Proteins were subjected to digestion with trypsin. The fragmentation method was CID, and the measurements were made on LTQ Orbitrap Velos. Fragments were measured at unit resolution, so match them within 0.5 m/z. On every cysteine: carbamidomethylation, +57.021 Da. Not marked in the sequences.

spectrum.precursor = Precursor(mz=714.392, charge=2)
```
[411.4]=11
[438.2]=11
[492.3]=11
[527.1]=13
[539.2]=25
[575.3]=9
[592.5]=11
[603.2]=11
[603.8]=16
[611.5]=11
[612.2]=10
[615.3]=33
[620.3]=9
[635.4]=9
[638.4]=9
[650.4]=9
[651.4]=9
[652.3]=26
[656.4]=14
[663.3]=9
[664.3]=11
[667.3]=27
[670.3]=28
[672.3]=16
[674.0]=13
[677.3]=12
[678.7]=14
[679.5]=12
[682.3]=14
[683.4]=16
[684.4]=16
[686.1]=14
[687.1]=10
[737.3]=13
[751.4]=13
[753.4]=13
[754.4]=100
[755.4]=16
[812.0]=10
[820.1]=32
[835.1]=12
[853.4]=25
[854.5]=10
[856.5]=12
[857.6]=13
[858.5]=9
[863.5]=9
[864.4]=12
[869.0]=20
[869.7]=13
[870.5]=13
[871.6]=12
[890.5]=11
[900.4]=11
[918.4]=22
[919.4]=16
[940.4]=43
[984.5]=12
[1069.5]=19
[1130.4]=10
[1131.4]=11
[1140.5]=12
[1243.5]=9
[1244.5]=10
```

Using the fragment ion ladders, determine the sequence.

At charge 2+, a precursor m/z of 714.392 gives a neutral mass of 1426.769 Da.

y-ion series, C-terminus onward, starting at 19.018 (water plus a proton):
y? 539.2: +520.2 = an open gap
y? 667.3: +128.1 = K/Q
y? 754.4: +87.1 = S
y? 853.4: +99.0 = V
y? 940.4: +87.0 = S
y? 1069.5: +129.1 = E
y? 1140.5: +71.0 = A
What remains between the final y ion and the whole peptide (MH+)? 287.3 = perhaps M + R, or T + W (order unknown)

Here is the b series, read from the N-terminus and starting from a proton (1.007):
b? 1130.4: +1129.4 = an open gap
b? 1243.5: +113.1 = L/I
Subtracting water and the last b ion from MH+: 166.3 = an open gap

Across the two ladders, b 1130.4 to the complement of y 539.2: 240.8 = perhaps K/Q + L/I (order unknown)

The steps fix [gap 287.3]AESVS(K/Q)[gap 240.8]L[gap 166.3], where a mass stands for residues that they leave open. Each L may be isoleucine.

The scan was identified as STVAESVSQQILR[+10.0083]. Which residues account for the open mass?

287.3 = STV (calculated 287.148)
240.8 = QI (calculated 241.143)
166.3 = R[+10.0083] (calculated 166.109)
Peptide mass: 1426.766 Da (calculated).

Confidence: 99%
Peaks accounted for: y4 = 539.2, y11²⁺ = 620.3, y5 = 667.3, y6-NH3 = 737.3, y6 = 754.4, y6 isotope = 755.4, y7 = 853.4, y7 isotope = 854.5, y8 = 940.4, y9 = 1069.5, b11 = 1130.4, y10 = 1140.5, b12 = 1243.5